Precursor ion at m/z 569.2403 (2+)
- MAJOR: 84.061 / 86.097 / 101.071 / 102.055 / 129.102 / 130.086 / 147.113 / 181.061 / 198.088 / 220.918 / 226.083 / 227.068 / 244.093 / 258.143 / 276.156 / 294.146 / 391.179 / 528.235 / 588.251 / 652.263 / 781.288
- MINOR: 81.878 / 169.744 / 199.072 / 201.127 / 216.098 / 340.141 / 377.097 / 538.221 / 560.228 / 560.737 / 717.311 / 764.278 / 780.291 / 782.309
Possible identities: {"QDLENM(ox)DEK": "confident, 99%"}
PTMs: oxidation on M6
Theoretical neutral mass: 1136.4656 Da
Intensity explained: 62%
Protein's organism: Streptococcus pneumoniae
Measured neutral mass: 1136.466 Da
Peaks accounted for: 86.097: immonium L/I, 101.071: a1, 102.055: immonium E, 129.102: y1-H2O, 130.086: y1-NH3, 147.113: y1, 216.098: a2, 226.083: b2-H2O, 227.068: b2-NH3, 244.093: b2, 258.143: y2-H2O, 276.156: y2, 391.179: y3, 538.221: y4, 560.228: precursor-H2O^2+, 560.737: precursor-NH3^2+, 652.263: y5, 764.278: y6-NH3

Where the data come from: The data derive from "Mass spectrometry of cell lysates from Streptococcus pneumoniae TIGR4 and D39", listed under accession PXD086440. Species in the dataset: Streptococcus pneumoniae TIGR4 and Streptococcus pneumoniae D39. The proteins had been digested by trypsin. Spectrometer: Q Exactive HF.